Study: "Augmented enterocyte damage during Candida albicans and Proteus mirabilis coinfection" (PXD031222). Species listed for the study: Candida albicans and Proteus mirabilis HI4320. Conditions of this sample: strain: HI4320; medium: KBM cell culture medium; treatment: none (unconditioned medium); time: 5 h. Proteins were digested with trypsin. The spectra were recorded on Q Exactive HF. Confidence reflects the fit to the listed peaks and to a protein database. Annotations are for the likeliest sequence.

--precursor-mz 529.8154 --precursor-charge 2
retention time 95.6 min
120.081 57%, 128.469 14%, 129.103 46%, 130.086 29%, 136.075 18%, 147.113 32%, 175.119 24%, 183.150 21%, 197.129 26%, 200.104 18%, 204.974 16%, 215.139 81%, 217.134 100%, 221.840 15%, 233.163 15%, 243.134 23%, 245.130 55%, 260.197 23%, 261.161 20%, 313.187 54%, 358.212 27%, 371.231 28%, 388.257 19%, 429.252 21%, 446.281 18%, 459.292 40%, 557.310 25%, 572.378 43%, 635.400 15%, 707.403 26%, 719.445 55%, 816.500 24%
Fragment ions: {"147.113": "y1 +K", "260.197": "y2 +I", "388.257": "y3 +Q", "459.292": "y4 +A", "572.378": "y5 +L", "719.445": "y6 +F", "816.500": "y7 +P", "243.134": "b2 +LE", "129.103": "y1-H2O", "130.086": "y1-NH3", "371.231": "y3-NH3", "215.139": "a2", "200.104": "int AQ", "217.134": "int PF-CO", "233.163": "int FL-CO", "245.130": "int PF", "261.161": "int FL", "313.187": "int LAQ", "358.212": "int PFL", "429.252": "int PFLA", "557.310": "int PFLAQ", "120.081": "F immonium"}
Peptide: LEPFLAQIK [near certain, 99%]
Modifications: none | Molecular formula: C51H83N11O13 | Bond coverage: 7 of 8 | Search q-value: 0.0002 | Protein match: 2-dehydro-3-deoxyphosphooctonate aldolase (kdsA, B4EVS0) | Neutral mass: 1057.616 Da